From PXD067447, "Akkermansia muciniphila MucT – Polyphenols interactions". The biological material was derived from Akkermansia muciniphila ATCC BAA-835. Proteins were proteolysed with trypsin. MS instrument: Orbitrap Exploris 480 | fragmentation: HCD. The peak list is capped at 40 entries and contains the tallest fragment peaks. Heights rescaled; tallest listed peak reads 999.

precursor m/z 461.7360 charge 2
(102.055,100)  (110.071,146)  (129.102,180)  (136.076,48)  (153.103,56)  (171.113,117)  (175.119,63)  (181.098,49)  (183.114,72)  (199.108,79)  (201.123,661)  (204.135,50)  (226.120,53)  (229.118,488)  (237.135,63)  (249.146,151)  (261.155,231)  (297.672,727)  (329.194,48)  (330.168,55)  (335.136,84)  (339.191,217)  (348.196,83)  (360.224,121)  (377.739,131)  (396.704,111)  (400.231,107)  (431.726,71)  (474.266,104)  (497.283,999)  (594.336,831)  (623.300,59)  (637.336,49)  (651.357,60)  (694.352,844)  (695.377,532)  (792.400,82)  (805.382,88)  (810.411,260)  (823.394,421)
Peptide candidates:
  VEGYNVGGK, 0.99
Monoisotopic mass: 921.4556 Da | Precursor mass error: +2.0 ppm | Intensity explained: 40% | Protein: Peptidoglycan glycosyltransferase (Amuc_0652, B2UPL2) | Location: 591-599 | Taxon: Akkermansia muciniphila | Order not fixed by the main ion series: G8-K9
Interpreted peaks: 102.055: imm(E) | 129.102: y1-18 | 136.076: imm(Y) | 201.123: a2 | 204.135: y2 | 229.118: b2 | 261.155: y3 | 335.136: internal GYN | 360.224: y4 | 474.266: y5 | 637.336: y6 | 694.352: y7 | 805.382: y8-18 | 823.394: y8
Likely co-fragmented peptide: LDTPPAGPR, 2+, precursor 462.25. Ions: 175.119: y1 | 329.194: y3 | 330.168: b3 | 400.231: y4 | 497.283: y5 | 594.336: y6 | 810.411: y8